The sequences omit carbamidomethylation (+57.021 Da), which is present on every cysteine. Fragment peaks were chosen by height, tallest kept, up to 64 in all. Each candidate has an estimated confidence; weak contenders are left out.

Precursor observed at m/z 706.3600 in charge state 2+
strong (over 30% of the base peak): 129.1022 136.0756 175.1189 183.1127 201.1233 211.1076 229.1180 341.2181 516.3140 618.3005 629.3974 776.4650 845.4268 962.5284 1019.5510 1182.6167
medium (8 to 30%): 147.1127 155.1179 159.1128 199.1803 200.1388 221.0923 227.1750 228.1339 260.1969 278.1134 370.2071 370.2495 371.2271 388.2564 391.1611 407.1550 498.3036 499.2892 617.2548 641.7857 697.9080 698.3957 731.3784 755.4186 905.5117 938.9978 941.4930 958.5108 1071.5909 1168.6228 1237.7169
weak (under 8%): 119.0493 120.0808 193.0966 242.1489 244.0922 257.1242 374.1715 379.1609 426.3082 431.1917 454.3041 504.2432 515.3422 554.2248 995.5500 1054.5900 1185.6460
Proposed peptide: [+43.0058]-SVYGGEFIQQLK
Match probability: 0.90
PTMs: carbamylation on the N-terminus; Bond coverage: 10 of 11; Protein: Regulation of nuclear pre-mRNA domain-containing protein 1B (RPRD1B, Q9NQG5); Location: 115-126; Protein's organism: Homo sapiens; Residues whose order the peaks leave open: S1-V2
Fragment ions:
120.08 immonium F
129.10 y1-18
136.08 immonium Y
147.11 y1
244.09 GGE internal
260.20 y2
278.11 YGG internal
370.21 IQQ internal
371.23 y3-17
388.26 y3
391.16 GGEF internal
407.16 YGGE internal
498.30 y4-18
499.29 y4-17
516.31 y4
629.40 y5
776.47 y6
905.51 y7
962.53 y8
1019.55 y9
1182.62 y10

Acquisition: Source organism: Homo sapiens. Proteolysis was carried out with trypsin. MS/MS fragmentation: HCD.